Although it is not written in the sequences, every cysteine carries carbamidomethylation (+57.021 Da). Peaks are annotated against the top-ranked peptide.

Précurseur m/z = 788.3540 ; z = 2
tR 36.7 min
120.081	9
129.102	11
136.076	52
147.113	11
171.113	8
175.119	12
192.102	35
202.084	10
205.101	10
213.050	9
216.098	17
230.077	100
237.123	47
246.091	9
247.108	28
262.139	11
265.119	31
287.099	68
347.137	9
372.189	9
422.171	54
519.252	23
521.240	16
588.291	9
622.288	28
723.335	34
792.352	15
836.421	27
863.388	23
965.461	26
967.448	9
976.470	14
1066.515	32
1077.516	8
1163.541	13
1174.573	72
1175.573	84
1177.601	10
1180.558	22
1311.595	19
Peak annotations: 147.113 (y1+ +K), 262.139 (y2+ +D), 422.171 (y3+ +C), 521.240 (y4+ +V), 622.288 (y5+ +T), 723.335 (y6+ +T), 836.421 (y7+ +L), 965.461 (y8+ +E), 1066.515 (y9+ +T), 1180.558 (y10+ +N), 1311.595 (y11+ +M), 265.119 (b2+ +YT), 129.102 (y1-H2O+), 247.108 (b2-H2O+), 237.123 (a2+), 216.098 (internal NT), 246.091 (internal MN), 347.137 (internal TMN), 136.076 (Y immonium)
Putative IDs:
#1 YTMNTELTTVCDK [firm]
PTMs: only the fixed ones | Calculated mass: 1574.6956 Da | Error: -1.4 ppm

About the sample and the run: Cleavage enzyme: trypsin. Peptide fragmentation: HCD.